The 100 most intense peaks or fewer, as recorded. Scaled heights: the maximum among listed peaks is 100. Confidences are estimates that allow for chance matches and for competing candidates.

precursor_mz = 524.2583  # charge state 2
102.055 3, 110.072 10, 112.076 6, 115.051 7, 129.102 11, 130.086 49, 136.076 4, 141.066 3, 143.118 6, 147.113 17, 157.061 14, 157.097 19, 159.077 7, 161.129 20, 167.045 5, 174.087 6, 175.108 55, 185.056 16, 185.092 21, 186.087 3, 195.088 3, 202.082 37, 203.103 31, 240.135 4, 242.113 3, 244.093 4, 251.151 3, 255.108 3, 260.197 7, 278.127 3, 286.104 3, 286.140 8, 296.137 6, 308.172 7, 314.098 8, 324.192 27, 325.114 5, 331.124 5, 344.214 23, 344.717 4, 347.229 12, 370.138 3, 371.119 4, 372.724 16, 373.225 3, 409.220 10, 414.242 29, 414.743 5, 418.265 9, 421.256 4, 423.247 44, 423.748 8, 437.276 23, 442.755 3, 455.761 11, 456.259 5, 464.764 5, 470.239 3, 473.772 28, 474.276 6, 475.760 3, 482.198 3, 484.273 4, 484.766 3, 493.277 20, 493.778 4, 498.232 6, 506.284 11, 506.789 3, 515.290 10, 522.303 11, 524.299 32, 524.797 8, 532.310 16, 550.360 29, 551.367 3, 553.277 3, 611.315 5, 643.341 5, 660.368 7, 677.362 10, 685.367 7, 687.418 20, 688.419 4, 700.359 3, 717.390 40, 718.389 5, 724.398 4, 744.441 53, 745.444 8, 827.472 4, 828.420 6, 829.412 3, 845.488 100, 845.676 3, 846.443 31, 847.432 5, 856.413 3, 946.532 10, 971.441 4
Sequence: SNEGQNASIK
Certainty: 99%
Precursor error: +2.7 ppm
Matched intensity: 23%
Backbone bonds with an ion: 8 of 9
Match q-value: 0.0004
Measured neutral mass: 1046.502 Da
Cleavage: one end was not made by the enzyme
Residues the ladder does not order: S1-N2
Labelled peaks: 102.055 imm. E, 129.102 y1-H2O, 130.086 y1-NH3, 147.113 y1, 174.087 a2, 185.056 b2-NH3, 202.082 b2, 260.197 y2, 314.098 b3-NH3, 331.124 b3, 347.229 y3, 370.138 b4-H2O, 371.119 b4-NH3, 418.265 y4, 532.310 y5, 643.341 y6-NH3, 660.368 y6, 700.359 y7-NH3, 717.390 y7, 718.389 y7 iso1, 828.420 y8-H2O, 829.412 y8-NH3

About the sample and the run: The protease used was trypsin. Which fragmentation method? HCD.